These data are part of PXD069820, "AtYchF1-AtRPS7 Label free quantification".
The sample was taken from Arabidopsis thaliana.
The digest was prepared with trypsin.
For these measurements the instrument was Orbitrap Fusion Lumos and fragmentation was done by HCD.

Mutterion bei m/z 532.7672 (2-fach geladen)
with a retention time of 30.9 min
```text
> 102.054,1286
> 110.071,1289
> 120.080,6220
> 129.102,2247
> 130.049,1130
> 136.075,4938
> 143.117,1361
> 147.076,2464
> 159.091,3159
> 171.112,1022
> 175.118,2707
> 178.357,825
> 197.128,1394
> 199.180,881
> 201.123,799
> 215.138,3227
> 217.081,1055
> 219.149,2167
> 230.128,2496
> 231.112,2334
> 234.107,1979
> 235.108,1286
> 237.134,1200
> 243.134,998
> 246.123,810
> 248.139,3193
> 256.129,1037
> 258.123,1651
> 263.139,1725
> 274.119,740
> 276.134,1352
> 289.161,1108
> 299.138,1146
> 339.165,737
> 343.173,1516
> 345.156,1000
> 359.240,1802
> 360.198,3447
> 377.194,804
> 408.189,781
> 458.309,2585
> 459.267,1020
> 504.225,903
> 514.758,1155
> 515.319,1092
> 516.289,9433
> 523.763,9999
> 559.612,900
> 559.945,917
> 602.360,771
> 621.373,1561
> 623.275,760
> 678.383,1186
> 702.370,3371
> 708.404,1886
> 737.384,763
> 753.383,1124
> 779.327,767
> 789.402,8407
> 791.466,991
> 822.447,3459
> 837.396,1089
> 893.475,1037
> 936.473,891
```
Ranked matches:
1. QFSWGVANR (prob. 0.99)
PTMs: none | Mass error: -0.1 ppm | Cleavages seen: 8 of 8 | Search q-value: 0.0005 | Residues the ladder does not order: none
Peak identities: p-18^2+ = 523.763 | y5 = 516.289 | y7 = 789.402 | F immonium = 120.080 | y3 = 360.198 | y6 = 702.370 | a2 = 248.139 | W immonium = 159.091 | y1 = 175.118 | b2-18 = 258.123 | y3-17 = 343.173 | VA-28 internal = 143.117 | b2 = 276.134 | FS internal = 235.108 | y2 = 289.161 | VA internal = 171.112 | y4 = 459.267 | b3-18 = 345.156 | y8 = 936.473 | SW-28 internal = 246.123 | SW internal = 274.119